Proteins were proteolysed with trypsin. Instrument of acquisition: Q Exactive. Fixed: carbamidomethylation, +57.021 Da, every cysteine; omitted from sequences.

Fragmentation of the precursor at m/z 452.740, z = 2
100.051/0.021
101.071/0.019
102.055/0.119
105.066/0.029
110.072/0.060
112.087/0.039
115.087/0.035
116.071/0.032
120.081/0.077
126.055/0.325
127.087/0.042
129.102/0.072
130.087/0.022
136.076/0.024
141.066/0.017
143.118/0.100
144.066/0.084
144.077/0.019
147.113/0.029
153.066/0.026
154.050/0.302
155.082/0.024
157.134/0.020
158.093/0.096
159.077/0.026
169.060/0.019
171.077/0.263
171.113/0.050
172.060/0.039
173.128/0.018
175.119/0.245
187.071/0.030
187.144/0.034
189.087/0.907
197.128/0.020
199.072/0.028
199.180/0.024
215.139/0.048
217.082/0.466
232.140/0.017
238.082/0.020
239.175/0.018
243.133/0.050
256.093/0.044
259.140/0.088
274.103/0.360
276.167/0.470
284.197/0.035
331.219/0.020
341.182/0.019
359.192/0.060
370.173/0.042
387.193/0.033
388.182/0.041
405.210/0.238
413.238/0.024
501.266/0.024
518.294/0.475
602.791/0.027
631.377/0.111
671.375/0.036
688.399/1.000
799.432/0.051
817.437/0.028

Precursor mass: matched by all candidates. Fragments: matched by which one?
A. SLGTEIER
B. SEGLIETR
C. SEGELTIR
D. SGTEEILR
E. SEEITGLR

Choice B, SEGLIETR. How many b and y ions does each candidate match? 3 for A, 9 for B, 6 for C, 2 for D and 4 for E.

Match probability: 99%
Identified fragments: 102.055 imm E | 112.087 imm R-NH3 | 143.118 int GL-CO | 158.093 y1-NH3 | 159.077 int EG-CO | 169.060 int EG-H2O | 171.113 int GL | 175.119 y1 | 187.071 int EG | 189.087 a2 | 199.072 b2-H2O | 215.139 int IE-CO | 217.082 b2 | 243.133 int IE | 256.093 b3-H2O | 259.140 y2-NH3 | 274.103 b3 | 276.167 y2 | 284.197 int GLI | 388.182 y3-NH3 | 405.210 y3 | 413.238 int EGLI | 501.266 y4-NH3 | 518.294 y4 | 631.377 y5 | 671.375 y6-NH3 | 688.399 y6 | 799.432 y7-H2O | 817.437 y7